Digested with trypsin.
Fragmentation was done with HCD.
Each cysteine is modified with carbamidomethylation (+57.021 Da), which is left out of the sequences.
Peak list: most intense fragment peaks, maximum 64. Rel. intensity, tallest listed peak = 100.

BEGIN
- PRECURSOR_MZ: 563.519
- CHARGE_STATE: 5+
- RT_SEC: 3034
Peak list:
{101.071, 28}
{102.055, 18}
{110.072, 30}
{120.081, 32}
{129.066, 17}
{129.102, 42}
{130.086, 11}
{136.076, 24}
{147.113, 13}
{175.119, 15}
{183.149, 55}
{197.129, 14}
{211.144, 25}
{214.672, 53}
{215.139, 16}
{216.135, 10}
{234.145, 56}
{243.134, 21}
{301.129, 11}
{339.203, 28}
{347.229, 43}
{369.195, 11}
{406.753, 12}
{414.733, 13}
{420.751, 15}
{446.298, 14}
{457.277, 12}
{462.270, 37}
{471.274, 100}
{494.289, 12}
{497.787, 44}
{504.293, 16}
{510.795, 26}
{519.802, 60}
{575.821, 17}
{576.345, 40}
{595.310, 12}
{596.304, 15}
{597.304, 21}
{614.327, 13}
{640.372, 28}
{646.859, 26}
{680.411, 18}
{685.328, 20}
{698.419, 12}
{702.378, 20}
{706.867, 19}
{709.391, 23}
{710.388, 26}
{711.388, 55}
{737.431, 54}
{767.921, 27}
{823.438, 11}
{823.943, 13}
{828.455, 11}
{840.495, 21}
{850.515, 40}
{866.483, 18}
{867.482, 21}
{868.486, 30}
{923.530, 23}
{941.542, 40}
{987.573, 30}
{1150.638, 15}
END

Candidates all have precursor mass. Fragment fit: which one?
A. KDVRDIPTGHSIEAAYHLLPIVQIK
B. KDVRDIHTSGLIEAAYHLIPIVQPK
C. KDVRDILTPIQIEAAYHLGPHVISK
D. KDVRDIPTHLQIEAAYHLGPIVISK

Answer: C (KDVRDILTPIQIEAAYHLGPHVISK). Count the b and y ions that match: 2 for A, 2 for B, 22 for C and 6 for D.

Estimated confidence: confident, 99%
Matched peaks: [(101.071, "imm. Q"), (102.055, "imm. E"), (110.072, "imm. H"), (129.102, "y1-18"), (130.086, "y1-17"), (136.076, "imm. Y"), (147.113, "y1"), (183.149, "internal-PI-28"), (211.144, "internal-PI"), (215.139, "y4-17^2+"), (216.135, "a2"), (234.145, "y2"), (243.134, "internal-IE"), (301.129, "internal-YH"), (339.203, "internal-PIQ"), (347.229, "y3"), (420.751, "b7^2+"), (446.298, "y4"), (462.270, "b8-18^2+"), (471.274, "b8^2+"), (494.289, "y9^2+"), (510.795, "b9-18^2+"), (519.802, "b9^2+"), (575.821, "y10^2+"), (576.345, "b10^2+"), (597.304, "b5-17"), (614.327, "b5"), (640.372, "b11^2+"), (646.859, "y12^2+"), (680.411, "y6"), (702.378, "y13-18^2+"), (710.388, "b6-17"), (711.388, "y13^2+"), (737.431, "y7"), (767.921, "y14^2+"), (823.438, "y15-17^2+"), (823.943, "y15-17^2+ iso1"), (840.495, "b7"), (850.515, "y8"), (923.530, "b8-18"), (941.542, "b8"), (987.573, "y9"), (1150.638, "y10")]